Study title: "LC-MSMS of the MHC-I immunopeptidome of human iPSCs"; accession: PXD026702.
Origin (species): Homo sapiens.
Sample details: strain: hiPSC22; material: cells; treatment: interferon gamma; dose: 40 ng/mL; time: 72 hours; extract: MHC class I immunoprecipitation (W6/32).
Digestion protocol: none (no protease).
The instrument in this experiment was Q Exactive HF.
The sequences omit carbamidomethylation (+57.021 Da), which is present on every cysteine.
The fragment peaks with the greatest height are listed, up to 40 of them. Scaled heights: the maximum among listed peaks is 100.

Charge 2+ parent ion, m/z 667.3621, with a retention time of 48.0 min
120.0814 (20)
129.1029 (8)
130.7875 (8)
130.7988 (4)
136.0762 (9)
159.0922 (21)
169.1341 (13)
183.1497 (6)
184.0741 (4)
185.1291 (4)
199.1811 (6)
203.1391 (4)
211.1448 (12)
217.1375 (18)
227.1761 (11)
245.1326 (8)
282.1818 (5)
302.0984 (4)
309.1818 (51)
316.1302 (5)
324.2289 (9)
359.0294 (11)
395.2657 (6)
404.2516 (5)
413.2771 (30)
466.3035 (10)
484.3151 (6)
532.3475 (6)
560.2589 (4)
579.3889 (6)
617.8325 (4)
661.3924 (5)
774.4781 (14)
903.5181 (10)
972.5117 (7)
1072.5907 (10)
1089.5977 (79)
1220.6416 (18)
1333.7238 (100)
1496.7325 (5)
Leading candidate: LMWELEKKSAV, 99%
Molecular formula: C61H100N14O17S
Precursor error: -1.1 ppm
Explained intensity: 51%
Backbone bonds with an ion: 7 of 10
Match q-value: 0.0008
Species: Homo sapiens
Precursor neutral mass: 1332.710 Da
Residues whose order the peaks leave open: K8-V11
Fragment ions: W immonium at 159.0922, a2 at 217.1375, b2 at 245.1326, y4 at 404.2516, y5 at 532.3475, b4 at 560.2589, y6 at 661.3924, y7 at 774.4781, y8 at 903.5181, y9 at 1089.5977, y10 at 1220.6416, p at 1333.7238